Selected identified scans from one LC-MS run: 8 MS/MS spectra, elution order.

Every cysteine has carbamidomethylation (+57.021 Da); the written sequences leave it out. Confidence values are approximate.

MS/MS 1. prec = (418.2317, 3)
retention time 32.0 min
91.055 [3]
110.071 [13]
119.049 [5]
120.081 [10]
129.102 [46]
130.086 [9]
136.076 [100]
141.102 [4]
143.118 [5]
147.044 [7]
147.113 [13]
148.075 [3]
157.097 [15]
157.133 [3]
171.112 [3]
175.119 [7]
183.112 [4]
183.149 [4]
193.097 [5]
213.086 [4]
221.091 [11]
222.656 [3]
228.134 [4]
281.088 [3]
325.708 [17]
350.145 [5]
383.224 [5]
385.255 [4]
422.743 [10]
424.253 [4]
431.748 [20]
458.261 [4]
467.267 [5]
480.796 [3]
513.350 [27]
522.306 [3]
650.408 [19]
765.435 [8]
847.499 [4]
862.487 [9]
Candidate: YGVAPDHPRIK
Assignment confidence: 0.99
Alternative assignments: none found
Modifications: none; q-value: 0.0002; Neutral mass: 1251.673 Da
Ions assigned: 147.113 [y1], 513.350 [y4], 650.408 [y5], 325.708 [y5++], 765.435 [y6], 383.224 [y6++], 862.487 [y7], 431.748 [y7++], 467.267 [y8++], 221.091 [b2], 129.102 [y1-H2O], 130.086 [y1-NH3], 422.743 [y7-H2O++], 458.261 [y8-H2O++], 193.097 [a2], 143.118 [internal-VA-CO], 157.097 [internal-GV], 171.112 [internal-VA], 213.086 [internal-PD], 228.134 [internal-GVA], 350.145 [internal-PDH], 110.071 [immonium H], 136.076 [immonium Y]

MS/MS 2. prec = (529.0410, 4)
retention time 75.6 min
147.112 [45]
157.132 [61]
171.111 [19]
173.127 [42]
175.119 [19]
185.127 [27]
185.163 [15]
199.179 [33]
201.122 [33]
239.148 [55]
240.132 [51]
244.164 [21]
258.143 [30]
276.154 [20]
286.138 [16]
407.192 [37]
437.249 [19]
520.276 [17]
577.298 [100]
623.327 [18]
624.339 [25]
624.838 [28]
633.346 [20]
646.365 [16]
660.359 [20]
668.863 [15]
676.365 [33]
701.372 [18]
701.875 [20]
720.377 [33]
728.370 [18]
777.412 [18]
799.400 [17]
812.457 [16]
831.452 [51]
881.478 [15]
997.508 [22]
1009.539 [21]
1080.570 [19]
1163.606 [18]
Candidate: QKPGQSRLELAGATVGIMEK
Assignment confidence: 0.90
Alternative assignments: none found
Modifications: none; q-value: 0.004; Neutral mass: 2112.135 Da
Ions assigned: 147.112 [y1], 276.154 [y2], 407.192 [y3], 520.276 [y4], 577.298 [y5], 676.365 [y6], 777.412 [y7], 633.346 [b12++], 668.863 [b13++], 258.143 [y2-H2O], 239.148 [b2-H2O], 240.132 [b2-NH3], 624.339 [b12-H2O++], 624.838 [b12-NH3++], 157.132 [internal-LA-CO], 171.111 [internal-GI], 173.127 [internal-TV-CO], 185.127 [internal-LA], 201.122 [internal-TV]

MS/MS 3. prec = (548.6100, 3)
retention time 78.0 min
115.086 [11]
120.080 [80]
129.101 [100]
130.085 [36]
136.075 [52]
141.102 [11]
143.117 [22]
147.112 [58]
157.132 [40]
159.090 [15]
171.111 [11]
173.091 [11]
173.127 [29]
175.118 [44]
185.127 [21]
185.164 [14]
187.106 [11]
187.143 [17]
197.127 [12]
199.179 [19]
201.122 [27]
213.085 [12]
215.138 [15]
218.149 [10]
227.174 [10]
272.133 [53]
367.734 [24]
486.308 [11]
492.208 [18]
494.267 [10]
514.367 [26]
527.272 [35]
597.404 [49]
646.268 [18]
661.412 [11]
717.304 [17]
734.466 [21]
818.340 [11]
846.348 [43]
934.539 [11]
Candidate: RDGWMAEHM[Oxidation]LILR
Assignment confidence: 0.99
Alternative assignments: none found
Modifications: oxidation on M9; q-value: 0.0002; Neutral mass: 1642.808 Da
Ions assigned: 175.118 [y1], 514.367 [y4], 272.133 [b2], 646.268 [b5], 717.304 [b6], 846.348 [b7], 492.208 [b8++], 597.404 [y5-CH4SO], 734.466 [y6-CH4SO], 934.539 [y8-CH4SO], 527.272 [prec-CH4SO+++], 159.090 [immonium W]

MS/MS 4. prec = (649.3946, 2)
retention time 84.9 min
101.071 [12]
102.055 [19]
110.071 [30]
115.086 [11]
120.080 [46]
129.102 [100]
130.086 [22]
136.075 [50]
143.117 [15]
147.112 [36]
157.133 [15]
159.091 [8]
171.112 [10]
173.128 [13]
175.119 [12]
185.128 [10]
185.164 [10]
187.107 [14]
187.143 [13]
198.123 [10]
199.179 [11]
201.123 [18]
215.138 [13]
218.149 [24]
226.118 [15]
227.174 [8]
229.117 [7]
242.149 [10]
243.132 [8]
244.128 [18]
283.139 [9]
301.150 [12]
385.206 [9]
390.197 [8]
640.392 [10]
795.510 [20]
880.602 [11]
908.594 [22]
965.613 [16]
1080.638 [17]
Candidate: ALVRELLLGDKA
Assignment confidence: 0.90
Alternative assignments: none found
Modifications: none; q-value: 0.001; Neutral mass: 1296.775 Da
Ions assigned: 218.149 [y2], 390.197 [y4], 185.128 [b2], 795.510 [b7], 908.594 [b8], 965.613 [b9], 1080.638 [b10], 201.123 [y2-NH3], 157.133 [a2], 880.602 [a8], 640.392 [prec-H2O++], 301.150 [internal-GDK], 102.055 [immonium E]

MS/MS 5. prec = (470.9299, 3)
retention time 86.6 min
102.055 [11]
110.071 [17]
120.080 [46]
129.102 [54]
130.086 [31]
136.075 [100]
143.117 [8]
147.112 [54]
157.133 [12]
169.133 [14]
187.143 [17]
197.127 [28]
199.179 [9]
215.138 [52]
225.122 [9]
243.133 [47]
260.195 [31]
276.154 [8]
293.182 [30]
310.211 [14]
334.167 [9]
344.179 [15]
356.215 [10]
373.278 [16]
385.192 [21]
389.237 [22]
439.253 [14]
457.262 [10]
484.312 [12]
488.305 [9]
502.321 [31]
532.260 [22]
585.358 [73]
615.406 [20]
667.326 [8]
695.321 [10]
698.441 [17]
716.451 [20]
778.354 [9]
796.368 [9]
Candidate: NNRFYTIEILK
Assignment confidence: 0.99
Alternative assignments: none found
Modifications: none; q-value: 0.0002; Neutral mass: 1409.768 Da
Ions assigned: 147.112 [y1], 260.195 [y2], 373.278 [y3], 187.143 [y3++], 502.321 [y4], 615.406 [y5], 716.451 [y6], 385.192 [b3], 532.260 [b4], 695.321 [b5], 796.368 [b6], 129.102 [y1-H2O], 130.086 [y1-NH3], 484.312 [y4-H2O], 698.441 [y6-H2O], 778.354 [b6-H2O], 667.326 [a5], 197.127 [internal-TI-H2O], 215.138 [internal-TI], 225.122 [internal-IE-H2O], 243.133 [internal-IE], 344.179 [internal-TIE], 356.215 [internal-IEI], 457.262 [internal-TIEI], 102.055 [immonium E], 120.080 [immonium F], 136.075 [immonium Y]

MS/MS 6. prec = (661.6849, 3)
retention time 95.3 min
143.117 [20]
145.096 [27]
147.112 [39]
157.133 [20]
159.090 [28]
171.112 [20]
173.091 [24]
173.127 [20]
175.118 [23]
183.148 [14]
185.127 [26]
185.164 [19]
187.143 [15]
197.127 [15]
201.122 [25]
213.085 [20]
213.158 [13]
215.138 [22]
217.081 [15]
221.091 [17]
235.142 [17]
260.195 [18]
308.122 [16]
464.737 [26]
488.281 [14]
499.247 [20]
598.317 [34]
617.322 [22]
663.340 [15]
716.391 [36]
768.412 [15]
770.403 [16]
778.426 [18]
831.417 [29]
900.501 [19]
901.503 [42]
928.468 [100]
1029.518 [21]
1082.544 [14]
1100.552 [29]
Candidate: TAPTTAQVLATPDVEEIAR
Assignment confidence: 0.99
Alternative assignments: none found
Modifications: none; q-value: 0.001; Neutral mass: 1982.033 Da
Ions assigned: 175.118 [y1], 488.281 [y4], 617.322 [y5], 716.391 [y6], 831.417 [y7], 928.468 [y8], 464.737 [y8++], 1029.518 [y9], 1100.552 [y10], 173.091 [b2], 770.403 [b8], 1082.544 [y10-H2O], 598.317 [y11-H2O++], 145.096 [a2], 157.133 [internal-LA-CO], 185.127 [internal-LA], 185.164 [internal-VL-CO], 213.085 [internal-PD], 213.158 [internal-VL], 499.247 [internal-PTTAQ]

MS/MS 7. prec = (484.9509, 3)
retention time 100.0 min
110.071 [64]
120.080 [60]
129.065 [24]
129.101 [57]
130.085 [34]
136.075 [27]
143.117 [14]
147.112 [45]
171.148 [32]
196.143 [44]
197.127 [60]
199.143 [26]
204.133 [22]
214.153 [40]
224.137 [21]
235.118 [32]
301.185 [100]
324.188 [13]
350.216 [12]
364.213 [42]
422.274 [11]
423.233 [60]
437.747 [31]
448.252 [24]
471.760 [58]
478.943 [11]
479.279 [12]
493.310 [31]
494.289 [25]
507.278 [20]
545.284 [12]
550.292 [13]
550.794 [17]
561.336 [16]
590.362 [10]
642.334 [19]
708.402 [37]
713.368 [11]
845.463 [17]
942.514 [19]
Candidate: QIVVAPHFLFPGK
Assignment confidence: 0.99
Alternative assignments: none found
Modifications: none; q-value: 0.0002; Neutral mass: 1451.831 Da
Ions assigned: 147.112 [y1], 204.133 [y2], 301.185 [y3], 448.252 [y4], 561.336 [y5], 708.402 [y6], 845.463 [y7], 423.233 [y7++], 942.514 [y8], 471.760 [y8++], 507.278 [y9++], 129.101 [y1-H2O], 130.085 [y1-NH3], 224.137 [b2-H2O], 324.188 [b3-NH3], 422.274 [b4-H2O], 493.310 [b5-H2O], 494.289 [b5-NH3], 590.362 [b6-H2O], 364.213 [b7-H2O++], 437.747 [b8-H2O++], 214.153 [a2], 478.943 [prec-H2O+++], 171.148 [internal-VV-CO], 199.143 [internal-VV], 235.118 [internal-PH], 545.284 [internal-HFLF], 642.334 [internal-PHFLF], 110.071 [immonium H], 120.080 [immonium F], 479.279 [prec-H2O+++ 13C]

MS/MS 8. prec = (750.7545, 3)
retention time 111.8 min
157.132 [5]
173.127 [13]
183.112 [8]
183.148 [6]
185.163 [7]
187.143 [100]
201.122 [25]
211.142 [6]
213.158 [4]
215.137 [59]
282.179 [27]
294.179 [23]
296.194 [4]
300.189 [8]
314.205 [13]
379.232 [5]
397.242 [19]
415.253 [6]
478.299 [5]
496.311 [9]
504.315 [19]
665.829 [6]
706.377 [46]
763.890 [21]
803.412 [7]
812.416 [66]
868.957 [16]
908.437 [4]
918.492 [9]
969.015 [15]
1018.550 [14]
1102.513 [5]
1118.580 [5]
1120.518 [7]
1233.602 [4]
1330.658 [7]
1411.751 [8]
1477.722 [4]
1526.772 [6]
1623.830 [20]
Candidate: TIVTVLPDTGERYLSTPLFK
Assignment confidence: 0.90
Alternative assignments: none found
Modifications: none; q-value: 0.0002; Neutral mass: 2249.242 Da
Ions assigned: 294.179 [y2], 504.315 [y4], 1411.751 [y12], 706.377 [y12++], 1526.772 [y13], 763.890 [y13++], 1623.830 [y14], 812.416 [y14++], 868.957 [y15++], 918.492 [y16++], 969.015 [y17++], 1018.550 [y18++], 215.137 [b2], 314.205 [b3], 415.253 [b4], 803.412 [y14-H2O++], 296.194 [b3-H2O], 397.242 [b4-H2O], 496.311 [b5-H2O], 187.143 [a2], 173.127 [internal-VT-CO], 183.112 [internal-VT-H2O], 183.148 [internal-LP-CO], 185.163 [internal-IV-CO], 201.122 [internal-VT], 211.142 [internal-LP], 213.158 [internal-IV], 282.179 [internal-VTV-H2O], 300.189 [internal-VTV]

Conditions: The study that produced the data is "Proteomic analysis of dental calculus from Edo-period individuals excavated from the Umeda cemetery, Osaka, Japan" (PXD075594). Recorded for this sample: organism: Homo sapiens; material: dental calculus (archaeological). Digested with trypsin. Fragmentation was carried out by HCD, with Q Exactive Plus as the instrument.